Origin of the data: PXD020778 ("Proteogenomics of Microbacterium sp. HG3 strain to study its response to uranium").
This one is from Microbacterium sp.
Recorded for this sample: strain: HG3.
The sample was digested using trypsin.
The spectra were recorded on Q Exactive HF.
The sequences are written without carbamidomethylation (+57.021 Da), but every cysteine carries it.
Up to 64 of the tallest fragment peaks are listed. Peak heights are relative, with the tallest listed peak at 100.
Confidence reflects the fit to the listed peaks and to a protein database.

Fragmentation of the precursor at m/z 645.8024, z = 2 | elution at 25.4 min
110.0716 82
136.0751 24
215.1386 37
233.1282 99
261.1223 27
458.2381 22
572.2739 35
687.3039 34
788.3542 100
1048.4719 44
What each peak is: 458.2381 is y4+, 572.2739 is y5+, 687.3039 is y6+, 788.3542 is y7+, 1048.4719 is y9+, 215.1386 is a2+, 233.1282 is int(PY-CO), 261.1223 is int(PY), 136.0751 is Y immonium
Best match: LEPYTDNPEGR (confidence 99%)
Mods: none
Monoisotopic mass: 1289.5888 Da
Precursor error: +1.1 ppm
Share of listed intensity explained: 84%
Precursor neutral mass: 1289.590 Da
Order not fixed by the main ion series: L1-E2, P3-Y4, P8-R11